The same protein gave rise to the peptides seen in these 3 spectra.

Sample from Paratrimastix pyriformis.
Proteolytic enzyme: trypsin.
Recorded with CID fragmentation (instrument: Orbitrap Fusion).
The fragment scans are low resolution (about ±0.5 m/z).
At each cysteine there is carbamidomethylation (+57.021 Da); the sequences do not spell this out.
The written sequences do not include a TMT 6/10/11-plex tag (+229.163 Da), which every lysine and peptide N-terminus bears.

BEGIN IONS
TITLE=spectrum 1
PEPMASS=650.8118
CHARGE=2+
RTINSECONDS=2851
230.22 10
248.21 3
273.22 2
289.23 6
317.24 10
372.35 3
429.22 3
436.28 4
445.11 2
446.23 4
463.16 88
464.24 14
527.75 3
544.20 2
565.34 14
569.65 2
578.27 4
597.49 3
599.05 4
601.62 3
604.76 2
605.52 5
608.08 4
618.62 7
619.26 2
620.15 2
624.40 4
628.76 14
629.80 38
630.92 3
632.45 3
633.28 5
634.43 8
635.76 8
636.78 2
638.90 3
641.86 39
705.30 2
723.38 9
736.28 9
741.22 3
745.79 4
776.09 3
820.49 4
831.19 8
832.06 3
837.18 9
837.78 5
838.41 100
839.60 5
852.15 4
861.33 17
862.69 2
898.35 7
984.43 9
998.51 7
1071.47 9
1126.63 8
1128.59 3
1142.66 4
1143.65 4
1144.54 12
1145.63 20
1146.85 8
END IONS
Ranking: {"SFTSADCQR": "confident"}
Ions assigned:
* 838.41 = b6
* 463.16 = y3
* 641.86 = prec-H2O^2+
* 565.34 = b3
* 464.24 = b2
* 317.24 = b1
* 723.38 = b5
* 984.43 = y8
* 837.18 = y7
* 736.28 = y6
* 634.43 = b4-H2O
* 1126.63 = b8
* 998.51 = b7
* 289.23 = a1
* 839.60 = b6 M+1
* 820.49 = b6-H2O
* 436.28 = a2
* 578.27 = y4
* 445.11 = y3-H2O
* 705.30 = b5-H2O

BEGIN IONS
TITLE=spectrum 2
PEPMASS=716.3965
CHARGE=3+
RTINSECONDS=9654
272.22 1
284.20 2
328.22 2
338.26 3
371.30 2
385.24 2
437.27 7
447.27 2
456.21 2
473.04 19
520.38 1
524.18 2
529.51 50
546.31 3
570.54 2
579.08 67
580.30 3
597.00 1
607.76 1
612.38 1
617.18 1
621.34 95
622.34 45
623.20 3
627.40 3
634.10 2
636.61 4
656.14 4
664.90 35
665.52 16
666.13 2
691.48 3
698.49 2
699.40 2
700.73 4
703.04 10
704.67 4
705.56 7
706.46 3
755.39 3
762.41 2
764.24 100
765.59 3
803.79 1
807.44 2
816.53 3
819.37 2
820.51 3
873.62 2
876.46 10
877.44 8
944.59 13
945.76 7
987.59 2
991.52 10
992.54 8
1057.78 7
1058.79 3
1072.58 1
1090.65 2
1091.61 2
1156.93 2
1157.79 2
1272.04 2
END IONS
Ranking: {"VATSDLGALVDGVVPWYR": "confident"}
Ions assigned:
* 764.24 = b14^2+
* 621.34 = y4
* 579.08 = b10^2+
* 529.51 = b9^2+
* 622.34 = y4 M+1
* 664.90 = b12^2+
* 473.04 = b8^2+
* 944.59 = b8
* 991.52 = y8
* 876.46 = y7
* 992.54 = y8 M+1
* 877.44 = y7 M+1
* 705.56 = b13-H2O^2+
* 1057.78 = b9
* 945.76 = b8 M+1
* 636.61 = b11^2+
* 1058.79 = b9 M+1
* 338.26 = y2
* 816.53 = b6
* 627.40 = b11-H2O^2+
* 1090.65 = y9

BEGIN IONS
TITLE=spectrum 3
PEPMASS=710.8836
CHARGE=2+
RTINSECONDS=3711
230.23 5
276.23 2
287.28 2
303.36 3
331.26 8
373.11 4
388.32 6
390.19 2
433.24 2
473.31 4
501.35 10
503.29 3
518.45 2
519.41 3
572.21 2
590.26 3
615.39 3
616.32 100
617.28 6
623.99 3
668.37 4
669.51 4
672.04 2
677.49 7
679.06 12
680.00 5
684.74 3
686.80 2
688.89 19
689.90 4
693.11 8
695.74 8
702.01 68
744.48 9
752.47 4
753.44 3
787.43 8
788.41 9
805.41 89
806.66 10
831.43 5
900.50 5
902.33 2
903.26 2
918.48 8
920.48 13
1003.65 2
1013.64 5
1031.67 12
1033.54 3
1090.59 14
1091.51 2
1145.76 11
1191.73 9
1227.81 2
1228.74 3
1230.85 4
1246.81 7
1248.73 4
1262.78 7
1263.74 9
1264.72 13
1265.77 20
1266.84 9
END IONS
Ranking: {"TGLDQSSLNTR": "confident"}
Ions assigned:
* 616.32 = b4
* 805.41 = y7
* 702.01 = prec-H2O^2+
* 1090.59 = y10
* 920.48 = y8
* 1031.67 = b8
* 1145.76 = b9
* 501.35 = b3
* 744.48 = b5
* 788.41 = y7-NH3
* 787.43 = y7-H2O
* 918.48 = b7
* 331.26 = b1
* 1246.81 = b10
* 677.49 = y6
* 388.32 = b2
* 617.28 = b4 M+1
* 831.43 = b6
* 900.50 = b7-H2O
* 1013.64 = b8-H2O
* 473.31 = a3
* 1033.54 = y9
* 503.29 = y4
* 303.36 = a1
* 1228.74 = b10-H2O
* 1091.51 = y10 M+1
* 276.23 = y2
* 390.19 = y3
* 1003.65 = a8

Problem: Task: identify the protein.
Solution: Non-specific serine/threonine protein kinase (PAPYR_10466, A0ABQ8UD23).